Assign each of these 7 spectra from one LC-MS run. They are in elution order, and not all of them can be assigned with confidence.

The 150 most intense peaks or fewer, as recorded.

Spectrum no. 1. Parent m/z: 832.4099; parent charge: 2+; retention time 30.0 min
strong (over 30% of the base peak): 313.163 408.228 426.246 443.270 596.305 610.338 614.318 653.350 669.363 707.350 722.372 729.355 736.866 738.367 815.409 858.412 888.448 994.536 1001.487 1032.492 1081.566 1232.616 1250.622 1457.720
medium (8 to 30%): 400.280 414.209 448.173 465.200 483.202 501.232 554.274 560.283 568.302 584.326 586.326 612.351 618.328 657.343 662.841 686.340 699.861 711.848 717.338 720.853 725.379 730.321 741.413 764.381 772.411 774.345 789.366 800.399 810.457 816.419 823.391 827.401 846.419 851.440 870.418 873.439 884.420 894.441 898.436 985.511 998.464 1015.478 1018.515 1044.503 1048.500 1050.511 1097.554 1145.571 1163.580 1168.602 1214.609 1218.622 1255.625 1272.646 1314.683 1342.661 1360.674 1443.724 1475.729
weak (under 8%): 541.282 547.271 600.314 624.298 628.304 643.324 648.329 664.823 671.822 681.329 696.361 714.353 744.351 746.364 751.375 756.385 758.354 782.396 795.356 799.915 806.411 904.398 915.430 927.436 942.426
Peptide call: STPQSIW[+31.9898]YGPDRPK
Estimated confidence: 0.35
Observed mass: 1662.805 Da
Peak annotations: [(501.23, "b(5)"), (586.33, "a(6)"), (596.31, "b(6)-H2O"), (612.35, "y(5)"), (614.32, "b(6)"), (669.36, "y(6)"), (681.33, "y(11)-NH3²⁺"), (729.36, "y(12)-H2O²⁺"), (738.37, "y(12)²⁺"), (815.41, "y(7)-NH3"), (816.42, "y(7)-NH3+i"), (823.39, "precursor-H2O²⁺"), (1032.49, "y(8)-H2O"), (1050.51, "y(8)"), (1145.57, "y(9)-H2O"), (1163.58, "y(9)"), (1232.62, "y(10)-H2O"), (1250.62, "y(10)"), (1360.67, "y(11)-H2O"), (1457.72, "y(12)-H2O"), (1475.73, "y(12)")]

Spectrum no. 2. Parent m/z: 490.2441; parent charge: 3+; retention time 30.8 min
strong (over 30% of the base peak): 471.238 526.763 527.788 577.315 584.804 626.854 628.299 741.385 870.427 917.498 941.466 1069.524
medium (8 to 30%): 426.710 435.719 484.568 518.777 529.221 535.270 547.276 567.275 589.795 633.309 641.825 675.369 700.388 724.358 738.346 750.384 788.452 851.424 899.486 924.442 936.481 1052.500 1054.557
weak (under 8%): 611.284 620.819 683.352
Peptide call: WNVQAEIVH[+57.0215]C[+57.0215]R
Estimated confidence: 0.70
Observed mass: 1467.710 Da
Peak annotations: [(426.71, "y(6)-H2O²⁺"), (435.72, "y(6)²⁺"), (471.24, "y(7)²⁺"), (484.57, "precursor-NH3³⁺"), (526.76, "y(8)-NH3²⁺"), (535.27, "y(8)²⁺"), (567.28, "internal IVH[+57.0215]C[+57.0215]"), (584.80, "y(9)²⁺"), (611.28, "y(4)-NH3"), (628.30, "y(4)"), (633.31, "y(10)-NH3²⁺"), (641.83, "y(10)²⁺"), (724.36, "y(5)-NH3"), (741.39, "y(5)"), (870.43, "y(6)"), (924.44, "y(7)-NH3"), (941.47, "y(7)"), (1052.50, "y(8)-NH3"), (1069.52, "y(8)")]

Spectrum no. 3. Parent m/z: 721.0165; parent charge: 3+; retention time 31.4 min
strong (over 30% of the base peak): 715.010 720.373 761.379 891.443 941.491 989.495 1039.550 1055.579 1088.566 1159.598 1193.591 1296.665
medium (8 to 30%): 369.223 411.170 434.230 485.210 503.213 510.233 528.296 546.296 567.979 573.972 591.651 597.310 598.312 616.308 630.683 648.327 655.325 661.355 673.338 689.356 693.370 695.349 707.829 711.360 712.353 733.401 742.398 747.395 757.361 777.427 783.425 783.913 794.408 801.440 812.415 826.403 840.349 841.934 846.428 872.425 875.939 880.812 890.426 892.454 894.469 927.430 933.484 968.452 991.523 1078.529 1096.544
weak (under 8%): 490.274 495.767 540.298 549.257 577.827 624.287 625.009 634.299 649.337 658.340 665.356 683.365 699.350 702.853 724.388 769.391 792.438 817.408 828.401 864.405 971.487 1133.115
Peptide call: ASDHVNTDKPW[+15.9949]FVVDATDK
Estimated confidence: 0.75
Observed mass: 2160.028 Da
Peak annotations: [(411.17, "b(4)"), (434.23, "y(4)"), (510.23, "b(5)"), (549.26, "y(5)"), (597.31, "y(10)²⁺"), (624.29, "b(6)"), (634.30, "b(11)²⁺"), (648.33, "y(6)"), (661.36, "y(11)²⁺"), (707.83, "b(12)²⁺"), (715.01, "precursor-H2O³⁺"), (747.40, "y(7)"), (757.36, "b(13)²⁺"), (769.39, "y(13)²⁺"), (817.41, "y(14)-H2O²⁺"), (826.40, "y(14)²⁺"), (840.35, "b(8)"), (864.41, "b(15)²⁺"), (875.94, "y(15)²⁺"), (894.47, "y(8)"), (968.45, "b(9)"), (1078.53, "y(9)-H2O"), (1096.54, "y(9)"), (1193.59, "y(10)")]

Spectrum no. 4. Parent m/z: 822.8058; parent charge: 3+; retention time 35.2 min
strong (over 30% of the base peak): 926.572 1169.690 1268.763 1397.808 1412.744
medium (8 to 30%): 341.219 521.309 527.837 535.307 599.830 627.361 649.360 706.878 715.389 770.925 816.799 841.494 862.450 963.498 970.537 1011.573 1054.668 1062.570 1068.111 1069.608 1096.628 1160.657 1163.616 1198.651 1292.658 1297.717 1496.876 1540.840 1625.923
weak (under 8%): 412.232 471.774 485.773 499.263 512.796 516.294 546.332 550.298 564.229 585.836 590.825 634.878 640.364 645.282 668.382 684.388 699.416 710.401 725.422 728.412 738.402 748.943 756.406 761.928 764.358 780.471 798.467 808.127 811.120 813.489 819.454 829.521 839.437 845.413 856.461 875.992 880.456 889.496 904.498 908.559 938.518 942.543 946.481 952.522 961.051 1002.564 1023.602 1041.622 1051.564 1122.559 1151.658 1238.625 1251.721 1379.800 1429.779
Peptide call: none found
Observed mass: 2465.396 Da

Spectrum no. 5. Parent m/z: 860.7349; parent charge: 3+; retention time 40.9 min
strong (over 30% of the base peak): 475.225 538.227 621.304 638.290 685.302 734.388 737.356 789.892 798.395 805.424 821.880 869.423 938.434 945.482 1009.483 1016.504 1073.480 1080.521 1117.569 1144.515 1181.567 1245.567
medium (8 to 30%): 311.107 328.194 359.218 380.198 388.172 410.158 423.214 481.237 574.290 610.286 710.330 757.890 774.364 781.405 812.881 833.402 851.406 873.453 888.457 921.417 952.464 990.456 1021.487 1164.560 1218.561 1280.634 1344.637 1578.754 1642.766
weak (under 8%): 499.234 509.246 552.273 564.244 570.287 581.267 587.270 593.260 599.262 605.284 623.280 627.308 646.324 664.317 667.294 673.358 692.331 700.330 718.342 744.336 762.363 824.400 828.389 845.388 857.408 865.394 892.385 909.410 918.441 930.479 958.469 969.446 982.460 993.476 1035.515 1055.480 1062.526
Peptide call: DIVM[+15.9949]YVNSPGGSVTAGM[+31.9898]AIFDTMR
Estimated confidence: 0.25
Alternatives: DIVM[+15.9949]YVNSPGGSVTAGMAIFDTM[+31.9898]R (confidence 0.15)
The peaks do not settle the modification site.
Observed mass: 2579.183 Da
Peak annotations, assuming the first: [(475.23, "b(4)"), (509.25, "internal VM[+15.9949]YV"), (564.24, "y(10)-NH3²⁺"), (574.29, "b(5)-CH4SO"), (623.28, "y(11)²⁺"), (638.29, "b(5)"), (673.36, "b(6)-CH4SO"), (737.36, "b(6)"), (812.88, "y(16)-H2O²⁺"), (821.88, "y(16)²⁺"), (851.41, "b(7)"), (865.39, "y(17)²⁺"), (921.42, "b(8)-NH3"), (938.43, "b(8)"), (1055.48, "y(9)-H2O"), (1073.48, "y(9)"), (1144.52, "y(10)"), (1218.56, "b(12)-H2O"), (1245.57, "y(11)"), (1344.64, "y(12)"), (1642.77, "y(16)")]

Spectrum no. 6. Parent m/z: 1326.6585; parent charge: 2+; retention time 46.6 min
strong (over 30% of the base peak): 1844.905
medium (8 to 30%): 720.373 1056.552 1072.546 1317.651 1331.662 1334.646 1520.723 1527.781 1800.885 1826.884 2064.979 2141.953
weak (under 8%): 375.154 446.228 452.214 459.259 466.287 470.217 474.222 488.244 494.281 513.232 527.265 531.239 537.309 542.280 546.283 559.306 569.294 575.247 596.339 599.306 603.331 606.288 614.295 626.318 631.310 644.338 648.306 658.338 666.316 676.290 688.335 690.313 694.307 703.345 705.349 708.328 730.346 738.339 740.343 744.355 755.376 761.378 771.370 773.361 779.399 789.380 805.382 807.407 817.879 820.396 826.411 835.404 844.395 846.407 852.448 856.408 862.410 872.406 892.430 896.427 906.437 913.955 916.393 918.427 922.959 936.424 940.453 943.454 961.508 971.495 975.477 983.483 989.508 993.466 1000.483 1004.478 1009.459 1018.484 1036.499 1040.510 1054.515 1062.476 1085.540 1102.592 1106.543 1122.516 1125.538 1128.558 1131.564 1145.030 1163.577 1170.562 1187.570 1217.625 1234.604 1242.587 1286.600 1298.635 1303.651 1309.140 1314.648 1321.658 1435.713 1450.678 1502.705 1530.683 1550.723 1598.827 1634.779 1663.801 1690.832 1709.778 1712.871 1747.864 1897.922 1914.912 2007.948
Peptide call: GPLENLLDHLDNPVANNAW[+31.9898]AFATK
Estimated confidence: 0.75
Observed mass: 2651.302 Da
Peak annotations: [(537.31, "y(5)"), (738.34, "y(6)-NH3"), (755.38, "y(6)"), (826.41, "y(7)"), (852.45, "b(8)"), (892.43, "y(16)-NH3²⁺"), (913.96, "b(17)²⁺"), (940.45, "y(8)"), (961.51, "a(9)"), (971.50, "b(9)-H2O"), (989.51, "b(9)"), (1036.50, "y(9)-H2O"), (1054.52, "y(9)"), (1102.59, "b(10)"), (1125.54, "y(10)"), (1128.56, "y(20)²⁺"), (1217.63, "b(11)"), (1303.65, "y(12)-H2O"), (1314.65, "b(12)-NH3"), (1317.65, "precursor-H2O²⁺"), (1321.66, "y(12)"), (1331.66, "b(12)"), (1435.71, "y(13)"), (1527.78, "b(14)"), (1550.72, "y(14)"), (1598.83, "b(15)"), (1663.80, "y(15)"), (1712.87, "b(16)"), (1800.89, "y(16)"), (1826.88, "b(17)"), (1897.92, "b(18)")]

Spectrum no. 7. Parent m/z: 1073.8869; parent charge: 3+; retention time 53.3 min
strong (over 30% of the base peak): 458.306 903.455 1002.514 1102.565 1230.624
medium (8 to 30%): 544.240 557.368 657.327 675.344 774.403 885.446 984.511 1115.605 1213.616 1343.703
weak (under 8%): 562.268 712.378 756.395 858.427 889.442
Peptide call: PFSETLVEVLYNINEQLQTDDVDVPLTK
Estimated confidence: 0.90
Molecular formula: C144H227N33O50
Observed mass: 3218.639 Da
Order taken from the database: P1-L6, Y11-Q16, T19-D23, P25-K28
Peak annotations: [(458.31, "y(4)"), (544.24, "b(5)-H2O"), (557.37, "y(5)"), (657.33, "b(6)-H2O"), (675.34, "b(6)"), (756.40, "b(7)-H2O"), (774.40, "b(7)"), (885.45, "b(8)-H2O"), (903.46, "b(8)"), (984.51, "b(9)-H2O"), (1002.51, "b(9)"), (1102.57, "y(10)"), (1115.61, "b(10)"), (1213.62, "y(11)-NH3"), (1230.62, "y(11)"), (1343.70, "y(12)")]

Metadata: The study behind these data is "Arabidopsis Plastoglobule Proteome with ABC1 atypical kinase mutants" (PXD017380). The sample was prepared from Arabidopsis thaliana. Recorded for this sample: strain: Col-0; time: 2.5 weeks growth; medium: soil, 16 hour photoperiod. Proteolytic enzyme: trypsin. Instrument = Q Exactive.